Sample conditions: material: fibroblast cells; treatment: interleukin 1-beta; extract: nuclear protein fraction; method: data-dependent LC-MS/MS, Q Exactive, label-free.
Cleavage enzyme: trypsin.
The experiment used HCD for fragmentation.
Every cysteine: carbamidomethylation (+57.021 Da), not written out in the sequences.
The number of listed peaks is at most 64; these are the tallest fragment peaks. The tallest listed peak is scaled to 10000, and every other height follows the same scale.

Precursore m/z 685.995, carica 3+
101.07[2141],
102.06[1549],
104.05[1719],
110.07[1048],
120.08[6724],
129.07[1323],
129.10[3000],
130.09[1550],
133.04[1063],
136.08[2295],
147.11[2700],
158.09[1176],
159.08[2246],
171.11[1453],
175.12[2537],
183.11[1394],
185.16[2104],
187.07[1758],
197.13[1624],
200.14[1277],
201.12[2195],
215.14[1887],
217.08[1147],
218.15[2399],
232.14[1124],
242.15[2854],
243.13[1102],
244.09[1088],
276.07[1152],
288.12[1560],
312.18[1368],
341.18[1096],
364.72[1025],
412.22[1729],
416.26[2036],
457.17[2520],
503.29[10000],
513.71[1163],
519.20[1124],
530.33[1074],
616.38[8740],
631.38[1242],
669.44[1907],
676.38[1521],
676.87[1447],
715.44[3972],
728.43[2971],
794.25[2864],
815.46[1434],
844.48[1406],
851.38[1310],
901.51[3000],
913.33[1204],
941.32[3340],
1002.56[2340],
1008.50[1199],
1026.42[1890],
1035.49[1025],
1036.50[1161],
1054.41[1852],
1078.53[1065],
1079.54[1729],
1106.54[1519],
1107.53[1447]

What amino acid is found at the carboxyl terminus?
Residue: arginine (R).

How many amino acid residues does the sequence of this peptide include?
18 residues long.

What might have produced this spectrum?
CDSCRDFITGEVISALGR (0.90)

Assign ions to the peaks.
* 102.06 = Imm-E
* 120.08 = Imm-F
* 133.04 = a1
* 158.09 = y1-NH3
* 159.08 = internal TG
* 171.11 = internal LG
* 175.12 = y1
* 183.11 = internal IS-H2O
* 187.07 = internal GE
* 197.13 = internal IT-H2O
* 201.12 = internal IS
* 215.14 = internal IT
* 232.14 = y2
* 242.15 = internal ALG
* 276.07 = b2
* 288.12 = internal TGE
* 416.26 = y4
* 503.29 = y5
* 519.20 = b8-NH3^2+
* 616.38 = y6
* 715.44 = y7
* 794.25 = b6
* 844.48 = y8
* 901.51 = y9
* 913.33 = a7
* 941.32 = b7
* 1002.56 = y10
* 1054.41 = b8

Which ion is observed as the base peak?
m/z 503.29 is labelled y5, which refers to the last 5 residues (SALGR), charge 1+.

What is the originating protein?
Actin-binding LIM protein 3 (ABLIM3, O94929), residues 82 to 99.

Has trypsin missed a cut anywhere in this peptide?
After R5; 1 in total.